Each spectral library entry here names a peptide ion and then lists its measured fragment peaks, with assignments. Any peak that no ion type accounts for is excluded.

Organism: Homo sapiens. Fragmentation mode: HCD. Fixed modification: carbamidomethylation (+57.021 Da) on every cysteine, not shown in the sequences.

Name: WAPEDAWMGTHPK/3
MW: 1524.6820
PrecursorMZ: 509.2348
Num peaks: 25
110.072 11 imm. H
159.092 100 imm. W
199.108 18 int(PE-CO)
226.155 9 y_2-H2O
227.103 21 int(PE)
230.129 38 a_2
244.166 44 y_2
258.124 25 b_2
296.136 19 int(GTH)
342.130 43 int(PED)
381.226 12 y_3
413.167 30 int(APED)
420.199 6 y_7-NH3(2+)
427.176 15 int(MGTH)
521.283 8 y_5-H2O
539.294 86 y_5
571.252 13 a_5
581.235 6 b_5-H2O
599.246 14 b_5
634.791 32 y_11(2+)
670.339 69 y_6
856.414 21 y_7
927.452 8 y_8
1042.478 18 y_9
1171.521 11 y_10
Probability correct: 0.99